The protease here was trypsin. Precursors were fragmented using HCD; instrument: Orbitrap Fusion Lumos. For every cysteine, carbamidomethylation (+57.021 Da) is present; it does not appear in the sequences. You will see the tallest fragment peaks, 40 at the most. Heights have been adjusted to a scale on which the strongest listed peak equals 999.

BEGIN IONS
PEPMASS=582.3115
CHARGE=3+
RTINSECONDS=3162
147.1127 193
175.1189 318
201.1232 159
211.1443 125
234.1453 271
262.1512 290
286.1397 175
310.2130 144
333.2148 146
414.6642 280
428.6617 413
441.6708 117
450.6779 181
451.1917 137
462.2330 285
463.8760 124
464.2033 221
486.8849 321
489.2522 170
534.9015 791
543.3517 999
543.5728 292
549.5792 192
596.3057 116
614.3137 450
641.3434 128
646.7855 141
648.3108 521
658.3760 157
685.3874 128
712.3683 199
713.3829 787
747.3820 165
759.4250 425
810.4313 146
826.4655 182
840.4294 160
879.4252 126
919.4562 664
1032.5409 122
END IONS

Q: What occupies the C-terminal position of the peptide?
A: Lysine, written K.

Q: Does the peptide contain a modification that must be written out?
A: The answer is no.

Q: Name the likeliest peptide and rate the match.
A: AKEVGEVLCTDPLVSK
Match confidence: 99%

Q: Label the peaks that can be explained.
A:
y5 543.3517
b7 713.3829
y8 919.4562
b6 614.3137
y7 759.4250
y2 234.1453
y1 147.1127
b8 826.4655
EVG internal 286.1397
b14-H2O++ 747.3820
y6 658.3760
y3 333.2148
PLV internal 310.2130
y6-NH3 641.3434
a7 685.3874
PL internal 211.1443
y9 1032.5409
b6-H2O 596.3057

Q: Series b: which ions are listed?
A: b6, b7 and b8.

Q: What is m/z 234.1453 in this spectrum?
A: Assignment for m/z 234.1453: y2, i.e. the last 2 residues (SK), charge 1+.

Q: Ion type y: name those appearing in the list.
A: y1, y2, y3, y5, y6, y7, y8 and y9.